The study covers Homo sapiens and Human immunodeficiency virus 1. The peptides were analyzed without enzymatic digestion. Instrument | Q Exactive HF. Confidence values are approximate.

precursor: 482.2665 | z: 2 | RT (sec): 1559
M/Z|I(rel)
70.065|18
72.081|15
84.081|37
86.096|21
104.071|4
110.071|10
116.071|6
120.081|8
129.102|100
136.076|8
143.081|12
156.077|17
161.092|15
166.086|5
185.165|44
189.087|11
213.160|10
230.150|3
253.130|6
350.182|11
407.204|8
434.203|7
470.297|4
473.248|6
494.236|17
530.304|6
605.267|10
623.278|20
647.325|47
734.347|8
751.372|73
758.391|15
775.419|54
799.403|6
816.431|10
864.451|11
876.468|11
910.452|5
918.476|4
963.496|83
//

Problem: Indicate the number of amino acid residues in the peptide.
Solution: The peptide has 9 residues.

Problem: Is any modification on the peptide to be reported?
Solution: No.

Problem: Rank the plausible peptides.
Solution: VIKESGPPH, confident

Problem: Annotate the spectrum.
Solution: 70.065 -> P immonium, 72.081 -> V immonium, 84.081 -> K-NH3 immonium, 86.096 -> L/I immonium, 110.071 -> H immonium, 156.077 -> y1+, 185.165 -> a2+, 213.160 -> b2+, 253.130 -> y2+, 350.182 -> y3+, 407.204 -> y4+, 470.297 -> b4+, 494.236 -> y5+, 605.267 -> y6-H2O+, 623.278 -> y6+, 734.347 -> y7-NH3+, 751.372 -> y7+, 864.451 -> y8+

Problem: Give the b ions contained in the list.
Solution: b2 and b4.

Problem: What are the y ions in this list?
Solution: y1, y2, y3, y4, y5, y6, y7 and y8.

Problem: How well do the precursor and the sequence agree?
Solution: The calculated m/z equals 482.2665; accordingly, the error equals -0.1 ppm.